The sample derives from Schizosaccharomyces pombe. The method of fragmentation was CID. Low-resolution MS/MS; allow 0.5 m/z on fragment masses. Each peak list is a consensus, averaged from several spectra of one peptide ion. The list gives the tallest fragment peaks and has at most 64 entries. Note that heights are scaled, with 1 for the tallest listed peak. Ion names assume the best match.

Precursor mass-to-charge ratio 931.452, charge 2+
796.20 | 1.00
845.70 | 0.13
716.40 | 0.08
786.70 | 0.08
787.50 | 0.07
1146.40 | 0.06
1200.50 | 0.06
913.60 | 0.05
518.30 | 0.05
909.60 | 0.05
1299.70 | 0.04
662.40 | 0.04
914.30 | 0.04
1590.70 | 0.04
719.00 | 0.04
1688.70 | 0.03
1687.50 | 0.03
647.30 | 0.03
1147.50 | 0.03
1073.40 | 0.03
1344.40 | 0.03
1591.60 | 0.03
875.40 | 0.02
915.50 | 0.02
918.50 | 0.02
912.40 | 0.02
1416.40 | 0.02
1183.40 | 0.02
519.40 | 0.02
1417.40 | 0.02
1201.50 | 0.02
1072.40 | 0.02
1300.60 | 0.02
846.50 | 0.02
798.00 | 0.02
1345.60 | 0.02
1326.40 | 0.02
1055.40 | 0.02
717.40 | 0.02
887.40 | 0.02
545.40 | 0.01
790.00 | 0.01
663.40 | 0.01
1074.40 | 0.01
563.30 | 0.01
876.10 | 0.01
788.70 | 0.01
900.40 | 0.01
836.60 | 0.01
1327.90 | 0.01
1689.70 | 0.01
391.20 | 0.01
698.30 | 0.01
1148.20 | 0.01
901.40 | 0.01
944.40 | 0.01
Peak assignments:
* 518.30 = y4
* 519.40 = y4 13C
* 662.40 = b7
* 663.40 = b7 13C
* 716.40 = y6
* 717.40 = y6 13C
* 719.00 = y13²⁺
* 796.20 = y15²⁺
* 845.70 = y16²⁺
* 887.40 = y8
* 918.50 = b9
* 1146.40 = b12
* 1147.50 = b12 13C
* 1183.40 = y11-NH3
* 1200.50 = y11
* 1201.50 = y11 13C
* 1299.70 = y12
* 1300.60 = y12 13C
* 1590.70 = y15
* 1591.60 = y15 13C
Possible sequences: {"TAVPGHVQQGGNPTPMDR": "99%"}
Modifications: none
Matched intensity: 68%
Protein match: ATP-dependent 6-phosphofructokinase (pfk1, O42938)
Residues: 844-861
Order not fixed by the main ion series: T1-A2, P4-G5, G11-N12, P13-T14, P15-R18